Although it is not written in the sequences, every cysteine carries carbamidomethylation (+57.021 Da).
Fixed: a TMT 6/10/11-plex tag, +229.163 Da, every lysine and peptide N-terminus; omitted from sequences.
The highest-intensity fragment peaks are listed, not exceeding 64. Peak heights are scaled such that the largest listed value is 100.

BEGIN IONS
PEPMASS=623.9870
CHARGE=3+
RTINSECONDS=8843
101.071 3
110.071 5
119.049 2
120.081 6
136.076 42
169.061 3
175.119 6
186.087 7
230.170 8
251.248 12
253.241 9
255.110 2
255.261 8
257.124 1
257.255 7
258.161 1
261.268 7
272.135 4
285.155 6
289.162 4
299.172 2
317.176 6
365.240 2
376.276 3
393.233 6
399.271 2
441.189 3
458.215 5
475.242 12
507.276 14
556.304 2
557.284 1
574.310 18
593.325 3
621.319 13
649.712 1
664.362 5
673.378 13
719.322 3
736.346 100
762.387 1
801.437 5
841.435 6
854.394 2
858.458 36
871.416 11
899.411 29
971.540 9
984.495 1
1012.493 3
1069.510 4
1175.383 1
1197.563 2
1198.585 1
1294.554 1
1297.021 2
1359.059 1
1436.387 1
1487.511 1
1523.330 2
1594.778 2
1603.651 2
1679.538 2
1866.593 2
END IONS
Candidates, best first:
* YNNDYLGQVVWNR, probability 0.99
Error: +1.0 ppm
Matched intensity: 78%
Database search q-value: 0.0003
Order not fixed by the main ion series: none
Ions assigned:
y1 175.119
y2 289.162
y3 475.242
y4 574.310
y5 673.378
y6 801.437
y7 858.458
y8 971.540
b1 393.233
b2 507.276
b3 621.319
b4 736.346
b5 899.411
b6 1012.493
b7 1069.510
b8 1197.563
y2-NH3 272.135
y3-NH3 458.215
y4-NH3 557.284
y7-NH3 841.435
b4-NH3 719.322
a1 365.240
a3 593.325
a5 871.416
a6 984.495
int GQ 186.087
int GQV 285.155
int LGQ 299.172
immonium Q 101.071
immonium Y 136.076
tag ion 230.170

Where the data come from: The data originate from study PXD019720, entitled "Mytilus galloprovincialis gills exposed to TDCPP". Source species: Mytilus galloprovincialis. Conditions of this sample: run type: fraction series; material: gills; mixed conditions: control, solvent control (acetone) and TDCPP 10 µg/L at 7 and 28 days; extract: high pH reversed-phase peptide fraction; fraction: fraction 5. Protein digestion was performed with trypsin. The instrument in this experiment was LTQ Orbitrap Elite.